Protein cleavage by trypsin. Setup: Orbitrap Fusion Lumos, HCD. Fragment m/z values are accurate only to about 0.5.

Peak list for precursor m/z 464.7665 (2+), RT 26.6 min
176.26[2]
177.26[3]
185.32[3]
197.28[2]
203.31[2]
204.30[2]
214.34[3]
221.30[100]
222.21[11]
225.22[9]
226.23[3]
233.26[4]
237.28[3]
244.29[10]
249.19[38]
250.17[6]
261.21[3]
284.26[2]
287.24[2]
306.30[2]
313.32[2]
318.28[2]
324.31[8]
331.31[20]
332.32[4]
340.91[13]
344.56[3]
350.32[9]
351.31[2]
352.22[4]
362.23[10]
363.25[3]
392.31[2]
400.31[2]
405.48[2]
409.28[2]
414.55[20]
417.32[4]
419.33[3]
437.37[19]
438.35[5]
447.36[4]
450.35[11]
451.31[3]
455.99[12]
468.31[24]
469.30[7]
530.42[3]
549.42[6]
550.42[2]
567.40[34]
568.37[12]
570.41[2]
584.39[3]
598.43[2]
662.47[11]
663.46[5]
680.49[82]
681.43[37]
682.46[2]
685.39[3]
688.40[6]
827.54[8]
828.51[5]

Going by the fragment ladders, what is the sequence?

Precursor (2+) at m/z 464.7665: neutral mass 927.518 Da.

y series, read from the C-terminus, beginning at water plus a proton (19.018):
y2 244.29: +225.27 = maybe K/Q + P; order not shown
y3 331.31: +87.02 = S
y4 468.31: +137.00 = H
y5 567.40: +99.09 = V
y6 680.49: +113.09 = L/I
y7 827.54: +147.05 = F
What remains between the final y ion and the whole peptide (MH+)? 100.99 = T

The b ladder begins at 1.007 (a proton) and is read from the N-terminus:
b2 249.19: +248.18 = maybe F + T, or M(+15.99) + T; order not shown
b3 362.23: +113.04 = L/I
b5 598.43: +236.20 = maybe H + V; order not shown
b6 685.39: +86.96 = S
From: last b ion; to: whole peptide (MH+ - H2O); difference: 225.13 = maybe K/Q + P; order not shown

Putting the steps together: TFLVHS[gap 225.27]. This is not a full sequence. L is written for L/I.

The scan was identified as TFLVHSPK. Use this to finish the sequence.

- PK: calculated 225.148, observed 225.27
Peptide mass: 927.518 Da (calculated).

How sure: high, 99%
What each peak is:
a2	221.30
y2	244.29
b2	249.19
y3	331.31
y6 2+	340.91
b3	362.23
b3 iso1	363.25
y7 2+	414.55
y4-H2O	450.35
p-H2O 2+	455.99
y4	468.31
y4 iso1	469.30
y5-H2O	549.42
y5	567.40
y5 iso1	568.37
a5	570.41
b5	598.43
y6-H2O	662.47
y6	680.49
y6 iso1	681.43
b6	685.39
y7	827.54
y7 iso1	828.51